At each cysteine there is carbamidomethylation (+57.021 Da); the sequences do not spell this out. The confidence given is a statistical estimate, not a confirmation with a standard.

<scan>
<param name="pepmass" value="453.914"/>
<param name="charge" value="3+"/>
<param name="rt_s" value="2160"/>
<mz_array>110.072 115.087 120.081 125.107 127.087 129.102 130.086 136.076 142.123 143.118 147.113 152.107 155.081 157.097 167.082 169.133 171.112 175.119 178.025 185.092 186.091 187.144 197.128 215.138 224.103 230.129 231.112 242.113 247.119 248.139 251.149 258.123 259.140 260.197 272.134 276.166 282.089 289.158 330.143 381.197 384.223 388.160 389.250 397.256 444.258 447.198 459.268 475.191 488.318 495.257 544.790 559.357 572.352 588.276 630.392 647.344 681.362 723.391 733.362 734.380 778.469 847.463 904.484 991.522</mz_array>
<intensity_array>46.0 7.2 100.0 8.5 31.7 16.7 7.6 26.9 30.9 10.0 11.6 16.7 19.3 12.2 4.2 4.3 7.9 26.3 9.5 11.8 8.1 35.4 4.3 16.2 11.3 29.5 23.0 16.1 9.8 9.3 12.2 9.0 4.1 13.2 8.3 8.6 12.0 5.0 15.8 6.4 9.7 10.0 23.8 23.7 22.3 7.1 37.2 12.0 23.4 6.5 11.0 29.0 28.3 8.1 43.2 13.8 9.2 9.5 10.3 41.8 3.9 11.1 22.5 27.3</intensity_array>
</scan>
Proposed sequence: LTGPSGLSSYHLK
Probability: 0.99
Modified residues: none
Matched intensity: 35%
Cleavages seen: 10 of 12
Residues the ladder does not order: L1-T2, S9-Y10
Fragment matches:
- 110.072: H immonium
- 734.380: y(6)
- 187.144: a(2)
- 991.522: y(9)
- 136.076: Y immonium
- 397.256: y(3)
- 904.484: y(8)
- 129.102: y(1)-H2O
- 215.138: b(2)
- 242.113: int. GPS
- 647.344: y(5)
- 260.197: y(2)
- 475.191: int. SSYH
- 147.113: y(1)
- 224.103: int. GPS-H2O
- 847.463: y(7)
- 544.790: y(10)^2
- 388.160: int. SYH
- 130.086: y(1)-NH3
- 495.257: b(6)-H2O
- 197.128: b(2)-H2O

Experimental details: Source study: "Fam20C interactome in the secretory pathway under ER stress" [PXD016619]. Derived from Homo sapiens. Proteins were proteolysed with trypsin. The spectra come from Q Exactive, and fragmentation was by HCD.